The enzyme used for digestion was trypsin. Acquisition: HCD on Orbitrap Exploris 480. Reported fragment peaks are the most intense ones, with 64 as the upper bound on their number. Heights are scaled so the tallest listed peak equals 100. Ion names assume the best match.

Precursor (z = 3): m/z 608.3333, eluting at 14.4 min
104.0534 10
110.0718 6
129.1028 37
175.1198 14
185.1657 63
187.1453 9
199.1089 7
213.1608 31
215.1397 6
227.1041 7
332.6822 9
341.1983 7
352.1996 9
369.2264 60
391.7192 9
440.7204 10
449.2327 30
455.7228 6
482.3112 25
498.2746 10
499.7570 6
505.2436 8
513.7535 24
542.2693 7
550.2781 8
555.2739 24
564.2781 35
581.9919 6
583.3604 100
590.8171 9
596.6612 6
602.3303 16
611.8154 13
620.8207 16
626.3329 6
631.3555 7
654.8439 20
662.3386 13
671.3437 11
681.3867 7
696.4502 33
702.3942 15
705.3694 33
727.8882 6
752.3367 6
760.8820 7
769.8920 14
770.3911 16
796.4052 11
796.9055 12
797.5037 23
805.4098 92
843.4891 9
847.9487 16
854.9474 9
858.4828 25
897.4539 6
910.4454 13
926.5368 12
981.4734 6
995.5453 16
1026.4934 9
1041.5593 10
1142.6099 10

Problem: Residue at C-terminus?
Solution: Arginine, written R.

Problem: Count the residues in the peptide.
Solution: 16 amino acid residues.

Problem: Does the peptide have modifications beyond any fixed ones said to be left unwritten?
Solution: No reportable modification.

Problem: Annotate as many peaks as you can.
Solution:
175.1198: y1
187.1453: internal-TI-CO
215.1397: internal-TI
332.6822: b6-NH3++
341.1983: b6++
352.1996: y3-NH3
369.2264: y3
391.7192: b7++
440.7204: b8-NH3++
449.2327: b8++
482.3112: y4
505.2436: b9-NH3++
513.7535: b9++
555.2739: b10-H2O++
564.2781: b10++
583.3604: y5
602.3303: parent-H2O+++
611.8154: b11-H2O++
620.8207: b11++
662.3386: b12-H2O++
671.3437: b12++
681.3867: b6
696.4502: y6
727.8882: b13++
847.9487: y15++
897.4539: b8
926.5368: y8
1026.4934: b9
1041.5593: y9
1142.6099: y10

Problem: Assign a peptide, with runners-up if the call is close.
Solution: KGRNPQTDETITLPPR
Certainty: very high, 99%

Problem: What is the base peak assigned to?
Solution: Peak m/z 583.3604 -> y5: the last 5 residues (TLPPR), charge 1+.

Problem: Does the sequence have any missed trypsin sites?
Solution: 2, C-terminal to K1 and R3.